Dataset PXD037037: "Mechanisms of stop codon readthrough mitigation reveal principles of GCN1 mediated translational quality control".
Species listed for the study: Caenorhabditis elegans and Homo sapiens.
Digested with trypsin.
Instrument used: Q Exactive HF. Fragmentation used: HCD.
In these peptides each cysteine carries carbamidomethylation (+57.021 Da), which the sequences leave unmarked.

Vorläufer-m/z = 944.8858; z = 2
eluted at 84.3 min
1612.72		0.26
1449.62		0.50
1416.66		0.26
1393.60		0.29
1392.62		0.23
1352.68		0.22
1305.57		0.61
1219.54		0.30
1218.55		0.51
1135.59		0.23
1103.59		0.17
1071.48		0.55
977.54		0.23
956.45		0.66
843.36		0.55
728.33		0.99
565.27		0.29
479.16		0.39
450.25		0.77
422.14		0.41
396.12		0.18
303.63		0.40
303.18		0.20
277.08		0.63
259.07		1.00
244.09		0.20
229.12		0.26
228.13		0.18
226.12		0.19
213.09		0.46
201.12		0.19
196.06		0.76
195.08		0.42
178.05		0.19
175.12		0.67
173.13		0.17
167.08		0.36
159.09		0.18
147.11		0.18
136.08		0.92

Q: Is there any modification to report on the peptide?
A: Yes; oxidation on M2.

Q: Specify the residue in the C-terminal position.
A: Arginine [R].

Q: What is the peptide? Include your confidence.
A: EM[Oxidation]YGSSFDLDYDFQR
P(correct): 99%

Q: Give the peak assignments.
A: imm(Y) (136.08), y1 (175.12), int(DL-CO) (201.12), b2-CH4SO (213.09), int(DL) (229.12), b2-H2O (259.07), b2 (277.08), y2 (303.18), b3-H2O (422.14), y3 (450.25), b4-H2O (479.16), y4 (565.27), y5 (728.33), y6 (843.36), y7 (956.45), y8 (1071.48), y9 (1218.55), y10 (1305.57), y11 (1392.62), y12 (1449.62), y13 (1612.72)

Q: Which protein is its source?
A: Isoform C1 of Heterogeneous nuclear ribonucleoproteins C1/C2 (HNRNPC, P07910-2, Homo sapiens), residues 103 to 117.